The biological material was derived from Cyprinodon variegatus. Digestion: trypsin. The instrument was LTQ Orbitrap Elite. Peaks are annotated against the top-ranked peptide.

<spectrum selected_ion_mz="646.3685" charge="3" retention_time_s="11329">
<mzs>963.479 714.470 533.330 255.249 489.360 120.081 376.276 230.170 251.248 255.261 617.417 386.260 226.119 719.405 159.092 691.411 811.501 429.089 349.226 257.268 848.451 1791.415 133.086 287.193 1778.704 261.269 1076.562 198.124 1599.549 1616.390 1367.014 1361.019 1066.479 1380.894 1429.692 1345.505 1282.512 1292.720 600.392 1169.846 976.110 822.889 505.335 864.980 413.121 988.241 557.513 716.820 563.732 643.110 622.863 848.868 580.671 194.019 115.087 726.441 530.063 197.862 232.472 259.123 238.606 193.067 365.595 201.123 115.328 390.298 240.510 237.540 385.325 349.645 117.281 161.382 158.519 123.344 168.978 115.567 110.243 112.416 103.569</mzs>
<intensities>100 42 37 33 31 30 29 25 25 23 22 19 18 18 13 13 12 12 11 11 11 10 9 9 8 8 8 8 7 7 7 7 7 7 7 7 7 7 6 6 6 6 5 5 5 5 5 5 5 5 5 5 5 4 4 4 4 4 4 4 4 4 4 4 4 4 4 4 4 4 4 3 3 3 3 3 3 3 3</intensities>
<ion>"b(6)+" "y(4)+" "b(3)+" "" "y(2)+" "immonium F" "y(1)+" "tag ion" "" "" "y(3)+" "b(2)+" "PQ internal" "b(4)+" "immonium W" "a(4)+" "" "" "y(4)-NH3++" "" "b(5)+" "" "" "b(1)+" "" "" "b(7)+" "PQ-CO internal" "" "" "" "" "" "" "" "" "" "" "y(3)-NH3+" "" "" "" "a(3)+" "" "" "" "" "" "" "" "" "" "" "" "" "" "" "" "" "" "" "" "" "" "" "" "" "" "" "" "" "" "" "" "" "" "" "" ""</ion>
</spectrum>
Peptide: [+229.1629]-GVFWEDIFPQIK[+229.1629]
Assignment confidence: 99%
Modified residues: a TMT 6/10/11-plex tag on the N-terminus and a TMT 6/10/11-plex tag on K12
Molecular formula: C89[13C]8H143N17[15N]2O22
Error: -1.4 ppm
Explained intensity: 54%
Bond coverage: 11 of 11
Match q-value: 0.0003
Protein match: Amylo-alpha-1, 6-glucosidase, 4-alpha-glucanotransferase a (A0A3Q2DR60)
Protein positions: 288-299
Protein's organism: Cyprinodon variegatus